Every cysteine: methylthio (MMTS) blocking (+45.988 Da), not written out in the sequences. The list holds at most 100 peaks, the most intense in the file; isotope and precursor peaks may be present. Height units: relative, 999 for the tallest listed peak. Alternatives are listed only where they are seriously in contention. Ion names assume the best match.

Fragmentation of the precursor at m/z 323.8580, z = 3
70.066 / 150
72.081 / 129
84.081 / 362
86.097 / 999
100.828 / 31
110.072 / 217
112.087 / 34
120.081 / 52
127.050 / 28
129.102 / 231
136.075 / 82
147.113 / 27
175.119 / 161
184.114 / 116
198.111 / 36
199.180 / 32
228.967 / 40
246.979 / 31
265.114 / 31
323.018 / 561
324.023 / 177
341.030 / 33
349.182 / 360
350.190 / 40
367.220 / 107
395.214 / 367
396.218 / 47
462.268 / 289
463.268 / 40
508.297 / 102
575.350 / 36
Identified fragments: 175.119 y1 +R | 349.182 y3 +SS | 462.268 y4 +I | 575.350 y5 +L | 395.214 b3 +RTH | 198.111 b3^2+ | 508.297 b4 +L | 367.220 a3 | 86.097 L/I immonium | 110.072 H immonium | 112.087 R-NH3 immonium | 396.218 b3 iso1 | 463.268 y4 iso1
Suggested sequence: RTHLISSR
ID confidence: confident, 99%
Could also be: nothing close
Elemental formula: C40H72N16O12; Monoisotopic mass: 968.5516 Da; Precursor error: +0.6 ppm; Cleavages seen: 4 of 7; Protein: DNA mismatch repair protein MSH2 (MSH2, P25847); Observed mass: 968.552 Da

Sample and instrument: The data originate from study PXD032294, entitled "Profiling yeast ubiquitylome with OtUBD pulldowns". Taxonomy: Saccharomyces cerevisiae. Recorded for this sample: material: whole cell lysate, affinity pulldown eluate; medium: YPD; time: mid-exponential phase. The protein sample was treated with trypsin for digestion. The spectra were recorded on Q Exactive.